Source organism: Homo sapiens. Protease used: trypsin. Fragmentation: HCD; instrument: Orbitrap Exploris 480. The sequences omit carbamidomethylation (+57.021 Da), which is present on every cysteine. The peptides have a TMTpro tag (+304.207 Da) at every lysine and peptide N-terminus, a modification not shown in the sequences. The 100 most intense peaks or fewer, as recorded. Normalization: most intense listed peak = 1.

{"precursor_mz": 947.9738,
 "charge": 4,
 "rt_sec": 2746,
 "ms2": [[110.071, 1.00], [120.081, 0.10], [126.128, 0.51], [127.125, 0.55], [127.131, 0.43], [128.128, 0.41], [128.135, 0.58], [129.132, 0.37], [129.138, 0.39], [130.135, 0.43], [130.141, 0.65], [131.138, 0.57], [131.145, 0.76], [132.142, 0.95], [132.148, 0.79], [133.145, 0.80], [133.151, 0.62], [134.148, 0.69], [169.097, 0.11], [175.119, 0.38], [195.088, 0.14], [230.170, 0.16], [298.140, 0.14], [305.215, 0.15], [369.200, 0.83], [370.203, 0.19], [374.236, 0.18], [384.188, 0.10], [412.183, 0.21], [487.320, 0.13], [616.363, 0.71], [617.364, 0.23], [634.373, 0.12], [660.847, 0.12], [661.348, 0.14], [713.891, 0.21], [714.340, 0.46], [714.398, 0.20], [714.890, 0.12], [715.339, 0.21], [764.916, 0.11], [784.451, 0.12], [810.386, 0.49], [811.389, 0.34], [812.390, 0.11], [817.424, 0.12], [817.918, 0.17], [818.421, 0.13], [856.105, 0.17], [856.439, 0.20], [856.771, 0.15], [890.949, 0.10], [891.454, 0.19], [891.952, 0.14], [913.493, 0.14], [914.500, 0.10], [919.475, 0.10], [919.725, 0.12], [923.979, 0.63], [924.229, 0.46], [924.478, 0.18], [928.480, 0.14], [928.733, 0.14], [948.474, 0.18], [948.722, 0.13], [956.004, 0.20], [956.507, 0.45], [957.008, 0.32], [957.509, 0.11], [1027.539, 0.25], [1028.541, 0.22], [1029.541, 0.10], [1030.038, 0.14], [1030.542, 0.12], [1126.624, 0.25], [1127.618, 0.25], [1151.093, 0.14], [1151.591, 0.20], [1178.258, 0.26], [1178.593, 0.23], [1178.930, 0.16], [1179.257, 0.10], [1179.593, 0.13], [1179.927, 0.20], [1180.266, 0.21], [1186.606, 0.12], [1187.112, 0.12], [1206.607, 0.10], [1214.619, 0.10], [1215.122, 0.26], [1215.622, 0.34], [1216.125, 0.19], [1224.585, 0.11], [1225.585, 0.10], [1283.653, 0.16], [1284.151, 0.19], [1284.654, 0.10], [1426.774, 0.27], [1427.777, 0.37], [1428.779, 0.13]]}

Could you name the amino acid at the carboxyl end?
Arginine [R].

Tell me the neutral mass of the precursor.
Subtract 1.00728 from the m/z and multiply the result by 4: 3787.866 Da.

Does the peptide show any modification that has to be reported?
Yes, it has phosphorylation on S1.

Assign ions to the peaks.
y1 +R (175.119) | y3 +GH (369.200) | y8 (810.386) | y11 +PSK (1426.774) | y11(2+) (713.891) | y16(2+) (956.004) | y23(2+) (1214.619) | b3 +S[+79.9663]LE (714.340) | b8 (1224.585) | b2-98 (487.320) | b3-98 (616.363) | b5-98 (784.451) | b6-98 (913.493) | b7-98 (1027.539) | b10-98(2+) (660.847) | b15-98(2+) (817.424) | b16-98(2+) (890.949) | int PA (169.097) | int HG (195.088) | int EPA (298.140) | int PASQ (384.188) | int PAEN (412.183) | immonium H (110.071) | immonium F (120.081) | cleaved tag (305.215) | reporter ion (126.128) | reporter ion (127.125) | reporter ion (127.131) | reporter ion (128.128) | reporter ion (128.135) | reporter ion (129.132) | reporter ion (129.138) | reporter ion (130.135) | reporter ion (130.141) | reporter ion (131.138) | reporter ion (131.145) | reporter ion (132.142) | reporter ion (132.148) | reporter ion (133.145) | reporter ion (133.151) | reporter ion (134.148) | y3 13C (370.203) | b3-98 13C (617.364) | b10-98(2+) 13C (661.348) | y11(2+) 13C (714.398) | b3 13C (715.339) | y8 13C (811.389) | y8 13C2 (812.390) | b15-98(2+) 13C (817.918) | b15-98(2+) 13C2 (818.421) | b16-98(2+) 13C (891.454) | b16-98(2+) 13C2 (891.952) | b6-98 13C (914.500) | y16(2+) 13C (956.507) | y16(2+) 13C2 (957.008) | y16(2+) 13C3 (957.509) | b7-98 13C (1028.541) | b7-98 13C2 (1029.541) | b7-98 13C3 (1030.542) | y23(2+) 13C (1215.122) | y23(2+) 13C2 (1215.622) | y23(2+) 13C3 (1216.125) | b8 13C (1225.585) | y11 13C (1427.777) | y11 13C2 (1428.779)

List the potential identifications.
  S[+79.9663]LEPAENVHGAGGGAFPASQTPSKPASADGHR 99%

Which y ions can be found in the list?
y1, y3, y8, y11, y16 and y23.

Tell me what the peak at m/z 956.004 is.
That peak, m/z 956.004, is y16(2+): the last 16 residues (PASQTPSKPASADGHR), charge 2+.